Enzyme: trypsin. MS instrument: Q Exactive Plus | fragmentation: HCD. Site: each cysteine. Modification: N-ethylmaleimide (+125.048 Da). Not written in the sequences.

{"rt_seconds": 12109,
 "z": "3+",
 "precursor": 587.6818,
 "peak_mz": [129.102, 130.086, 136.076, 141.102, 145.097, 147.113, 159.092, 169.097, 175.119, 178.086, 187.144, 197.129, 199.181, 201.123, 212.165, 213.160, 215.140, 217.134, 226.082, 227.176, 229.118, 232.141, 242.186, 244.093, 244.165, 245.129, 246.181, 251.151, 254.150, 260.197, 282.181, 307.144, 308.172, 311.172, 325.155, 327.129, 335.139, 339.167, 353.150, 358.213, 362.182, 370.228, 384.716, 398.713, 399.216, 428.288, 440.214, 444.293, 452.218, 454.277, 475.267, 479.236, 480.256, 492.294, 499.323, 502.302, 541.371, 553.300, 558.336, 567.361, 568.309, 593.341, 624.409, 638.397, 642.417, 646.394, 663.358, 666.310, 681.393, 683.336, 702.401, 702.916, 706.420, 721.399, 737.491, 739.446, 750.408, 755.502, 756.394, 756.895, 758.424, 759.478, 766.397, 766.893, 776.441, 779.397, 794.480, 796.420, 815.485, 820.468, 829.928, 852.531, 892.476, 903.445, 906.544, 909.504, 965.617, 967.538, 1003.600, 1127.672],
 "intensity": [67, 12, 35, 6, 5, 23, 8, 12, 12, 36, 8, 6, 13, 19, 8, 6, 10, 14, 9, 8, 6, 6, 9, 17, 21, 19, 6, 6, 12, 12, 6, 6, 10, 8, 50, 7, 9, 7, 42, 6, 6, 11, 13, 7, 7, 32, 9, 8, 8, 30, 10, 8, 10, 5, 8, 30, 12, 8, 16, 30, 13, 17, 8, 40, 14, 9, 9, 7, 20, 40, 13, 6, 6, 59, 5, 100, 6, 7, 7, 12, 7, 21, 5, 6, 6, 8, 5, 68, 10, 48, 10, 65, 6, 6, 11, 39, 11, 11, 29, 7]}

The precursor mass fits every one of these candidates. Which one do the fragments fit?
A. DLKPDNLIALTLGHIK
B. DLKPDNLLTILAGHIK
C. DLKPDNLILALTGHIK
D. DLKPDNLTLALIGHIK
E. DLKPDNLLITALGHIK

E

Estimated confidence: 99%
Ion assignments:
- y7, 739.45
- b7, 796.42
- y1-H2O, 129.10
- y8, 852.53
- y6, 638.40
- b6, 683.34
- b8, 909.50
- y5, 567.36
- y4, 454.28
- y1, 147.11
- a2, 201.12
- y1-NH3, 130.09
- y2, 260.20
- y9, 965.62
- y7^2, 370.23
- int(LGH), 308.17
- int(PDNL), 440.21
- y2-H2O, 242.19
- b7-NH3, 779.40
- int(PDNLL), 553.30
- b6-NH3, 666.31
- b7^2, 398.71
- int(PDN), 327.13
- y13^2, 702.92
- b2, 229.12
- b8-NH3, 892.48